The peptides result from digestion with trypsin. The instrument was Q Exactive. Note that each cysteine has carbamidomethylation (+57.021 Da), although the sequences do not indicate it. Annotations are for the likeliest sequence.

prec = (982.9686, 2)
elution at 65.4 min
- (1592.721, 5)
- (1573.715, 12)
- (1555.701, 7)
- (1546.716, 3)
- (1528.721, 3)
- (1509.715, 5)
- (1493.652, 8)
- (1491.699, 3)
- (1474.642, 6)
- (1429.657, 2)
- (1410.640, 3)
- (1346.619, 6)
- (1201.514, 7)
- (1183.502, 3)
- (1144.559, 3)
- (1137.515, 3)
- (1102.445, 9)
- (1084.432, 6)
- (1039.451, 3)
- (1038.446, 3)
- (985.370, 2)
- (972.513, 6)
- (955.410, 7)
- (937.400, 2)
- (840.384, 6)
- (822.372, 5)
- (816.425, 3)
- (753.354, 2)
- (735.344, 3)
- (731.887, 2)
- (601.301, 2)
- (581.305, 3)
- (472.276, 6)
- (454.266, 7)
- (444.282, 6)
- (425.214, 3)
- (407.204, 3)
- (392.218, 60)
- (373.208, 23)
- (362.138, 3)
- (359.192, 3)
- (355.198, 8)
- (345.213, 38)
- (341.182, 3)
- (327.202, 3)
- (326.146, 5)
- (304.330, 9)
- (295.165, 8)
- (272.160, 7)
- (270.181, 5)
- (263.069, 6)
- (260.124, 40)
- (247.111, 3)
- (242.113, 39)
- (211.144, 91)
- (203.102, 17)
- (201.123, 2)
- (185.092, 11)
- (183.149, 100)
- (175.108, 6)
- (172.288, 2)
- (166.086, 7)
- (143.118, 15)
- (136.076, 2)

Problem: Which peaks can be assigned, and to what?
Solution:
  136.08 immonium Y
  175.11 a2
  183.15 int PI-28
  185.09 b2-18
  201.12 int TV
  203.10 b2
  211.14 int PI
  242.11 b3-18
  247.11 int VM[Oxidation]
  260.12 b3
  263.07 int M[Oxidation]D
  270.18 int GIV
  272.16 int TGI
  295.17 y2
  326.15 int SHT
  345.21 a4
  355.20 b4-18
  362.14 int VM[Oxidation]D
  373.21 b4
  392.22 y3
  425.21 int VSHT
  444.28 a5
  454.27 b5-18
  472.28 b5
  601.30 b6-18
  816.43 y7
  972.51 y9
  1144.56 y11
  1346.62 y13
  1410.64 b15-64
  1429.66 y14-64
  1474.64 b15
  1493.65 y14
  1509.72 b16-64
  1528.72 y15-64
  1555.70 b16-18
  1573.72 b16
  1592.72 y15

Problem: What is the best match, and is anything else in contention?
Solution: TTGIVM[Oxidation]DSGDGVSHTVPIY (99%)